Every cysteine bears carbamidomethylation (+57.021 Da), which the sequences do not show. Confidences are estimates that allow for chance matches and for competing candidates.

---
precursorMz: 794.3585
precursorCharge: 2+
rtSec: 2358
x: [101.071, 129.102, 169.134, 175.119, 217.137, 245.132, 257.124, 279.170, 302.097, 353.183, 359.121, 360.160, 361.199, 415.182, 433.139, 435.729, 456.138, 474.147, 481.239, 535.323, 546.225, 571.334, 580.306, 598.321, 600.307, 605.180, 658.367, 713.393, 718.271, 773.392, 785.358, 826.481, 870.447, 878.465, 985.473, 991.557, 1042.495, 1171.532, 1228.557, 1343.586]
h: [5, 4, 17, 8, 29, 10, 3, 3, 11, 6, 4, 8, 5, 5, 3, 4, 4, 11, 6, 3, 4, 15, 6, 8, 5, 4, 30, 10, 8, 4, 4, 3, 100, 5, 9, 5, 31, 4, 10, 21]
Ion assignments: 175.119 y1, 217.137 a2, 245.132 b2, 302.097 int(DGE), 359.121 int(DGEG), 360.160 b3, 361.199 y2, 433.139 int(MDGE), 435.729 y7²⁺, 546.225 b5, 571.334 y4, 658.367 y5, 718.271 b7, 773.392 y6, 785.358 prec-H2O²⁺, 870.447 y7, 985.473 y8, 1042.495 y9, 1171.532 y10, 1228.557 y11, 1343.586 y12
Match: LMDGEGDPDSPLWR
Confidence: 0.99
Other contenders: nothing close
Calculated monoisotopic mass: 1586.7035 Da
Precursor error: -0.7 ppm
Intensity explained: 74%
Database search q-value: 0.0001

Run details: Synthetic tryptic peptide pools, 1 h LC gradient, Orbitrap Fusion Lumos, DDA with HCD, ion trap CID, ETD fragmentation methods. The fragmentation method was HCD. Origin: chemical peptide synthesis.